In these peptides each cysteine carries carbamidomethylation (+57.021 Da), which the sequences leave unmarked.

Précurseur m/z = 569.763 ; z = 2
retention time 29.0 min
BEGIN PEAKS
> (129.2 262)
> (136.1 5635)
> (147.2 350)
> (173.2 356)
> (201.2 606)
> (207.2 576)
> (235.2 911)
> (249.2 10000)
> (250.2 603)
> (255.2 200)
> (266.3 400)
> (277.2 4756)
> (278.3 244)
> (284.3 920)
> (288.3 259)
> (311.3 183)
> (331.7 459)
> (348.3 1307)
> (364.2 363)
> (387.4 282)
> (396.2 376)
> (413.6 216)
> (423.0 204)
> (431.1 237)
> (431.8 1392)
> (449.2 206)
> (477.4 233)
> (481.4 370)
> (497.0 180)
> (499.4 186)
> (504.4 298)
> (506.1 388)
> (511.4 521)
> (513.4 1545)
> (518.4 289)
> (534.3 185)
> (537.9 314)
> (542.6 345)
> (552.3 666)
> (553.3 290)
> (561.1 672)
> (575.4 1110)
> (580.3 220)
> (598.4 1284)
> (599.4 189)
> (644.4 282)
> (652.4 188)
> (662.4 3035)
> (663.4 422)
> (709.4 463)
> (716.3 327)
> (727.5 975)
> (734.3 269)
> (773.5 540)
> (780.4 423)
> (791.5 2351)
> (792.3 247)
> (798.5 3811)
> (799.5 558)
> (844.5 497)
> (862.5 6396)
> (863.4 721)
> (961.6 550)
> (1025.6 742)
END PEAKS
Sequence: LYAESGSM(+15.99)HK
Est. probability: 0.99
Calculated monoisotopic mass: 1137.5125 Da
Share of listed intensity explained: 70%
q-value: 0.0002
From protein: Peptidase M15 (SPN3US_0158, G5DEQ1)
Location: 85-94
Observed mass: 1137.511 Da
Residues whose order the peaks leave open: S7-M8
Assignments: 129.2 y1-H2O+; 136.1 Y immonium; 147.2 y1+; 249.2 a2+; 266.3 y2-H2O+; 277.2 b2+; 284.3 y2+; 288.3 y5++; 348.3 b3+; 396.2 y7++; 431.8 y8++; 449.2 a4+; 477.4 b4+; 513.4 y9++; 518.4 y4+; 575.4 y5+; 644.4 y6-H2O+; 662.4 y6+; 663.4 y6+ isotope; 773.5 y7-H2O+; 791.5 y7+; 792.3 y7+ isotope; 844.5 y8-H2O+; 862.5 y8+; 863.4 y8+ isotope; 1025.6 y9+

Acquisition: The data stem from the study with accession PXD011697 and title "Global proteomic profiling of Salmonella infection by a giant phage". Sample from Salmonella phage SPN3US. Sample details: material: cells; medium: M9CA medium with glucose. Enzyme used for proteolysis: trypsin. Instrument for these spectra: Orbitrap Fusion Lumos. Expect fragment mass errors of up to 0.5 m/z.